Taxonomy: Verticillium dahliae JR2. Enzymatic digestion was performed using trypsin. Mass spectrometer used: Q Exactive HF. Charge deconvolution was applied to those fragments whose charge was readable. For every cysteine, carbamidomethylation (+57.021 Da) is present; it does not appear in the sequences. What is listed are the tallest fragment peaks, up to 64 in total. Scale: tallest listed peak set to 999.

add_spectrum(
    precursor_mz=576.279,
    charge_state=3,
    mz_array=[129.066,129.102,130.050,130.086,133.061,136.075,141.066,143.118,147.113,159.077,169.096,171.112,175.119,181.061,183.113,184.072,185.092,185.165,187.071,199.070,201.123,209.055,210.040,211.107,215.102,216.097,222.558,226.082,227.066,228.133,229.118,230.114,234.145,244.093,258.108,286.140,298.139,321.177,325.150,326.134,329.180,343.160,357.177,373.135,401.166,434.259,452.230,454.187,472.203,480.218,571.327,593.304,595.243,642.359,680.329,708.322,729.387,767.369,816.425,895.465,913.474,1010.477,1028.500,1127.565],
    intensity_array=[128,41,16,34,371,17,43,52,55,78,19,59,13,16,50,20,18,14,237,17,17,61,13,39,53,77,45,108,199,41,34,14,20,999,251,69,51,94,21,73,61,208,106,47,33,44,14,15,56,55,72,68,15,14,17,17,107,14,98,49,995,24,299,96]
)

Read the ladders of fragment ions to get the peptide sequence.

Precursor m/z = 576.279, charge = 3+, neutral mass = 1725.815 Da.

y series from the C-terminal end, starting value H2O + H+ (19.018):
y1 147.113: +128.095 = K
y2 234.145: +87.032 = S
y3 321.177: +87.032 = S
y4 434.259: +113.082 = L/I
y5 571.327: +137.068 = H
y6 642.359: +71.032 = A
y7 729.387: +87.028 = S
y8 816.425: +87.038 = S
y9 913.474: +97.049 = P
y10 1028.500: +115.026 = D
y11 1127.565: +99.065 = V
The whole peptide (MH+) lies 599.26 above the last y ion, matching an open gap

b series read N-terminus first; origin at a proton (1.007):
b2 244.093: +243.086 = perhaps D + Q, or E + N, or G + W (order unknown)
b3 343.160: +99.067 = V

Given the precursor mass, the b ion at 343.160 and the y ion at 1127.565 break bonds that are 257.10 apart: perhaps A + W, or E + Q (order unknown)

Result: {243.086}V{257.10}VDPSSAHLSSK, incomplete where a mass is shown. L stands for leucine or isoleucine, which have the same mass.

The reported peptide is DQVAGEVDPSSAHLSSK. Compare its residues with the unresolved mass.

243.086: DQ, 243.086 by calculation
257.10: AGE, 257.101 by calculation
The peptide's calculated mass is 1725.817 Da.

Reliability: 99%
Peak annotations: int(AG) (129.066), y1-H2O (129.102), y1-NH3 (130.086), int(SA-H2O) (141.066), int(VA-CO) (143.118), y1 (147.113), int(SA) (159.077), int(VA) (171.112), int(LS-H2O) (183.113), int(PS) (185.092), int(GE) (187.071), int(LS) (201.123), int(EV-H2O) (211.107), int(VD) (215.102), a2 (216.097), b2-H2O (226.082), b2-NH3 (227.066), int(QV) (228.133), int(EV) (229.118), y2 (234.145), b2 (244.093), int(AGE) (258.108), int(GEV) (286.140), y3 (321.177), b3-H2O (325.150), b3-NH3 (326.134), b3 (343.160), int(VAGE) (357.177), int(GEVD) (401.166), y4 (434.259), b5-NH3 (454.187), int(PSSAH) (480.218), y5 (571.327), int(PSSAHL) (593.304), y6 (642.359), y7 (729.387), y8 (816.425), y9-H2O (895.465), y9 (913.474), y10-H2O (1010.477), y10 (1028.500), y11 (1127.565)